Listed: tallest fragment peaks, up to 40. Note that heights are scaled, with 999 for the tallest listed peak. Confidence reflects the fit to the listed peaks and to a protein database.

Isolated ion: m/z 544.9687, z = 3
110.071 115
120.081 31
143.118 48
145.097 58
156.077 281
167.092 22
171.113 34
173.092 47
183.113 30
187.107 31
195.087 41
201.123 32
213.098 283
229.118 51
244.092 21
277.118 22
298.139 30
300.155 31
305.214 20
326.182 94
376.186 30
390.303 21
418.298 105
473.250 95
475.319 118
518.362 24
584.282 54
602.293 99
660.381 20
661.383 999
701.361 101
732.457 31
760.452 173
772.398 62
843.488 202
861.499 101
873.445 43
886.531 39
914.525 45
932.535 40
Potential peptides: {"[+304.2071]-LGADVTAVEFLGH": "near certain, 99%"}
PTMs: a TMTpro tag on the N-terminus | Molecular formula: C68[13C]7H118N16[15N]2O22 | Theoretical neutral mass: 1631.8844 Da | Precursor error: -0.1 ppm | Share of listed intensity explained: 96% | Taxon: Rattus norvegicus | Measured neutral mass: 1631.884 Da | Specificity: one end was not made by the enzyme
Fragment annotation: b4 at 661.383 | y2 at 213.098 | y1 at 156.077 | b6-18 at 843.488 | b5 at 760.452 | b2 at 475.319 | immonium H at 110.071 | b1 at 418.298 | y6 at 701.361 | b6 at 861.499 | y5 at 602.293 | y4 at 473.250 | y3 at 326.182 | y7 at 772.398 | internal TA-28 at 145.097 | y5-18 at 584.282 | internal VE at 229.118 | internal AV-28 at 143.118 | internal TA at 173.092 | b7-18 at 914.525 | y8 at 873.445 | y2-18 at 195.087 | b7 at 932.535 | internal AV at 171.113 | internal VT at 201.123 | internal AVE at 300.155 | a5 at 732.457 | immonium F at 120.081 | internal VT-18 at 183.113 | internal VEF at 376.186 | a3 at 518.362 | internal EF at 277.118 | internal GAD at 244.092 | a1 at 390.303 | tag ion at 305.214

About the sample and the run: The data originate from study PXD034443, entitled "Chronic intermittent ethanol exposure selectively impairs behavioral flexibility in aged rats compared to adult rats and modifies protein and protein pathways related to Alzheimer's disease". The specimen is from Rattus norvegicus. Recorded for this sample: material: hippocampus; time: young adult (8 weeks old at start); tmt mix: ethanol gavage and water gavage rats; fraction: 24. Digestion protease: trypsin. Instrument for these spectra: Q Exactive HF.